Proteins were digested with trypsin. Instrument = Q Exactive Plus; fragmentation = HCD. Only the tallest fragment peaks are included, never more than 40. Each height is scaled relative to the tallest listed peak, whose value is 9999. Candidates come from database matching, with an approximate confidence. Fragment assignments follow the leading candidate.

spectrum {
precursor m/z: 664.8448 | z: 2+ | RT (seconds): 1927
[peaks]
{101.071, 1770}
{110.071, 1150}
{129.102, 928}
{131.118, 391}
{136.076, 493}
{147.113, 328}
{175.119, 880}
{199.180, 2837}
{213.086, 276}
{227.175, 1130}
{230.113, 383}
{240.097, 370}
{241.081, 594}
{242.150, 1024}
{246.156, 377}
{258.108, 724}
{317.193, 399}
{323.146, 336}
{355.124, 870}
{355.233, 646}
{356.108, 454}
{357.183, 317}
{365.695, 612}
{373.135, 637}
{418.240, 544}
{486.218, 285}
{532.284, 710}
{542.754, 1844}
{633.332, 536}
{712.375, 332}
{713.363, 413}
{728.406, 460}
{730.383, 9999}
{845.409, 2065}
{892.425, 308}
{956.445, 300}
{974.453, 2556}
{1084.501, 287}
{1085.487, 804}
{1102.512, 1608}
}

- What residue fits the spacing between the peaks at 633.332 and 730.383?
  The observed gap, 97.051, agrees with the residue mass of proline (P), 97.053.

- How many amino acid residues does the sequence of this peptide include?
  The peptide is 12 residues long.

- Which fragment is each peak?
  175.12 → y1 +R
246.16 → y2 +A
317.19 → y3 +A
418.24 → y4 +T
532.28 → y5 +N
633.33 → y6 +T
730.38 → y7 +P
365.70 → y7++
845.41 → y8 +D
974.45 → y9 +E
1102.51 → y10 +Q
227.18 → b2 +IL
355.23 → b3 +Q
712.38 → y7-H2O
713.36 → y7-NH3
357.18 → y7-NH3++
956.45 → y9-H2O
1084.50 → y10-H2O
1085.49 → y10-NH3
542.75 → y10-H2O++
199.18 → a2
213.09 → int DP
230.11 → int QE-CO
240.10 → int QE-H2O
242.15 → int LQ
258.11 → int QE
355.12 → int QED-H2O
373.14 → int QED
486.22 → int LQED
101.07 → imm Q

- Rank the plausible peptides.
  ILQEDPTNTAAR, 99%

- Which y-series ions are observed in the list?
  y1, y2, y3, y4, y5, y6, y7, y8, y9 and y10.

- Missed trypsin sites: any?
  None.

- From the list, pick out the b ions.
  b2 and b3.